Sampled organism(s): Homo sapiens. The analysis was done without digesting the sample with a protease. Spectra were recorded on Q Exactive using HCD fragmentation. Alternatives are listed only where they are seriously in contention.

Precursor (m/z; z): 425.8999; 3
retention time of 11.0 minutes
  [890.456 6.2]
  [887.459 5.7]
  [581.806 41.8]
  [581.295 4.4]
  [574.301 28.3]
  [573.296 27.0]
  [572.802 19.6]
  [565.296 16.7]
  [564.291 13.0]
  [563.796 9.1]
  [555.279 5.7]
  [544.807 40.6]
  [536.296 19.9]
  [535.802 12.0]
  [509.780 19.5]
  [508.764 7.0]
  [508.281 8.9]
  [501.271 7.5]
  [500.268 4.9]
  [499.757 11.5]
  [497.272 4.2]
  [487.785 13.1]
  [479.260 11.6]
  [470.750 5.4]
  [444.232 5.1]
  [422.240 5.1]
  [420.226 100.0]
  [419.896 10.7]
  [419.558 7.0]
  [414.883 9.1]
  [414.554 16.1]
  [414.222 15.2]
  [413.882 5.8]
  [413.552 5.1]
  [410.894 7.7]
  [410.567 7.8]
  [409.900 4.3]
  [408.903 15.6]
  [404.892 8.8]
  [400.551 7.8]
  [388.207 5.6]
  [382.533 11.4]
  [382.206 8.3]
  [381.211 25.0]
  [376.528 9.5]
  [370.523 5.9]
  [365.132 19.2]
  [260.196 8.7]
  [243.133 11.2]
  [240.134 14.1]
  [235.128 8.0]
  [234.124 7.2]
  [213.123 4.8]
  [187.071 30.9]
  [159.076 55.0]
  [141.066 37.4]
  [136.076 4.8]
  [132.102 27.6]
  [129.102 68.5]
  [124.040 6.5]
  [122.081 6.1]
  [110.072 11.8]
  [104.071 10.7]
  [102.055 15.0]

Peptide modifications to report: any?
No modification to report.

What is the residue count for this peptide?
Number of residues: 10.

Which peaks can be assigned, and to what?
y1 132.102 | y6^2 381.211 | y7 890.456 | y8^2 509.780 | y9^2 574.301 | b7 887.459 | b7^2 444.232 | b8^2 508.281 | b9^2 572.802 | y2-H2O 243.133 | y4-H2O 500.268 | y8-NH3^2 501.271 | y9-H2O^2 565.296 | b2-H2O 240.134 | b4-H2O 497.272 | b9-H2O^2 563.796 | b9-NH3^2 564.291 | precursor-H2O^3 419.896 | precursor-NH3^3 420.226 | immonium E 102.055

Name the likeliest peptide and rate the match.
  KEKESREKEL (99%)